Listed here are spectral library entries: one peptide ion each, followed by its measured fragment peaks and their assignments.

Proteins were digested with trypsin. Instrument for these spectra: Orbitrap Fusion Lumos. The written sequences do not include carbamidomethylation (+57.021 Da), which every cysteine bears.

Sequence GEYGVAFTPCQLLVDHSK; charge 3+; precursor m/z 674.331
159.076   8 "a2"
173.128   7
175.119   13
187.071   9 "b2"
199.181   7
204.086   18
219.112   8
221.093   8
312.155   7
371.203   7 "y3"
407.157   7 "b4"
486.230   7 "y4"
585.297   15 "y5"
647.280   15
649.326   7 "y11++"
679.345   6
686.391   14
698.379   18 "y6"
711.368   7
775.373   9
811.468   8 "y7"
814.450   16
882.476   7
885.489   25
892.454   9
910.467   35
922.471   7
961.474   7
962.490   7
965.498   7
972.452   30
995.573   8
998.556   12
1021.504   8
1023.553   26
1099.542   12 "y9"
1178.580   15 "y10-H2O"
1196.610   100 "y10"
1297.642   9 "y11"
1461.715   24
Conf.: firm

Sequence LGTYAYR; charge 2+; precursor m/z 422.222
110.071   15
120.081   11
129.102   18
130.086   10
136.076   23 "immonium Y"
143.118   9 "a2"
147.113   13
158.092   7 "y1-NH3"
171.113   14 "b2"
175.119   30 "y1"
207.113   6 "internal YA-CO"
209.140   13
235.108   7 "internal YA"
237.128   15
265.119   6 "internal TY"
272.169   6
276.135   9
304.130   10
321.157   15 "y2-NH3"
322.143   5
338.183   16 "y2"
348.156   5
375.167   5
393.179   6 "internal GTYA"
409.219   48 "y3"
437.215   11
531.288   5
544.319   4
556.280   7
572.283   48 "y4"
584.283   10
598.298   7
607.345   5
628.340   10
629.325   5
651.288   6
673.330   33 "y5"
712.340   74 "y6-H2O"
730.351   100 "y6"
783.379   14
Conf.: firm

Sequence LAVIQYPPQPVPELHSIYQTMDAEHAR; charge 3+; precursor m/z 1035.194
175.119   5 "y1"
185.128   19 "b2"
226.118   13 "internal PQ"
239.175   6
242.149   14 "internal IQ"
284.196   29 "b3"
292.129   5 "internal QY"
305.161   7
323.171   22 "internal PPQ"
383.215   9 "y3"
388.187   6
397.280   6 "b4"
405.213   7 "internal IQY"
420.223   7 "internal PPQP"
422.238   5 "internal PQPV"
459.225   5
476.251   6
491.296   20
519.290   20 "internal PPQPV"
583.293   38 "y5"
698.320   5 "y6"
858.468   8
930.406   9 "y8"
949.440   6 "y16++"
1058.462   12 "y9"
1160.062   6 "y20++"
1221.525   30 "y10"
1334.605   14 "y11"
1421.638   41 "y12"
1558.703   22 "y13"
1671.783   6 "y14"
1833.878   6
1879.856   10 "y16-H2O"
1896.865   6
1897.868   100 "y16"
2076.963   5 "y18-NH3"
2093.997   20 "y18"
2204.031   18 "y19-H2O"
2399.133   11 "y21-NH3"
2416.153   100 "y21"
Conf.: firm

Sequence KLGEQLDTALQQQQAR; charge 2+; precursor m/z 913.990
175.120   11 "y1"
187.072   6 "internal GE"
197.165   10
224.177   5 "b2-H2O"
240.099   6
246.157   5 "y2"
257.125   5 "internal QQ"
315.131   15 "internal GEQ"
357.184   5 "y3-NH3"
374.217   6 "y3"
445.279   5
502.274   10 "y4"
630.333   18 "y5"
641.398   6 "a6"
669.395   6 "b6"
741.365   7 "y6-NH3"
758.392   31 "y6"
784.418   9 "b7"
871.477   38 "y7"
905.478   5 "parent-NH3++"
942.512   40 "y8"
956.495   6 "b9"
999.525   4
1026.525   5 "y9-NH3"
1043.558   99 "y9"
1069.587   5 "b10"
1140.578   4 "y10-H2O"
1141.562   8 "y10-NH3"
1158.579   100 "y10"
1189.626   4
1253.640   8 "y11-H2O"
1271.664   71 "y11"
1381.712   7 "y12-H2O"
1382.705   12 "y12-NH3"
1399.725   42 "y12"
1528.785   11 "y13"
1568.767   8 "y14-NH3"
1585.785   62 "y14"
1698.870   33 "y15"
1808.944   14
Conf.: firm